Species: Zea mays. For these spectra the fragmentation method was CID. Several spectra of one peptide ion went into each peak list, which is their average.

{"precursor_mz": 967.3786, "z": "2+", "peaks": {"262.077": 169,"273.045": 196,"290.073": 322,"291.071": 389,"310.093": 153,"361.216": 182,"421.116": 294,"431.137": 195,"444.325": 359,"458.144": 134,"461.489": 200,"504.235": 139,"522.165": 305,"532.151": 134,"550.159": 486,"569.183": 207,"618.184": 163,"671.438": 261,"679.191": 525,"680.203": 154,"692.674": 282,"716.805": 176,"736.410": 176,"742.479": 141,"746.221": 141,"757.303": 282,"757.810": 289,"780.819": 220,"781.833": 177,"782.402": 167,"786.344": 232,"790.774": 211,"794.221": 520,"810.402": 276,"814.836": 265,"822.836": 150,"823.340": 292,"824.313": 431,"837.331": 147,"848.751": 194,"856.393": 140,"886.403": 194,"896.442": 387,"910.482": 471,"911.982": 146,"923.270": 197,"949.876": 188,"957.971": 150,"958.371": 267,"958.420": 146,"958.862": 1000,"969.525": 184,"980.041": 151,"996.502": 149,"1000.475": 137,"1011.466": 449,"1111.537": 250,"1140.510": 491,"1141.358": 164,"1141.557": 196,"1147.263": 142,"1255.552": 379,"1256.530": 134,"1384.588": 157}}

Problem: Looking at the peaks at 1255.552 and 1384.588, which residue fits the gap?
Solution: That is a gap of 129.036, so it matches glutamate (E) (residue mass 129.043).

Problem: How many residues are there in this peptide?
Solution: It has 15 residues.

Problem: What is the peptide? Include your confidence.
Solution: C[Carbamidomethyl]EMEEDEDC[Carbamidomethyl]YEALLK
Chance of being right: 99%

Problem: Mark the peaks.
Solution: 958.86: precursor-NH3++, 679.19: b5, 794.22: b6, 1140.51: y9, 550.16: b4, 1011.47: y8, 896.44: y7, 1255.55: y10, 444.33: y4, 290.07: b2, 522.17: a4, 421.12: b3, 823.34: y13++ iso1, 757.81: y12++ iso1, 757.30: y12++, 958.37: precursor-H2O++, 923.27: b7, 736.41: y6, 262.08: a2, 1384.59: y11, 680.20: b5 iso1, 822.84: y13++, 532.15: b4-H2O

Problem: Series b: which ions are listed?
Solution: b2, b3, b4, b5, b6 and b7.

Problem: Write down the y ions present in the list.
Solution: y4, y6, y7, y8, y9, y10, y11, y12 and y13.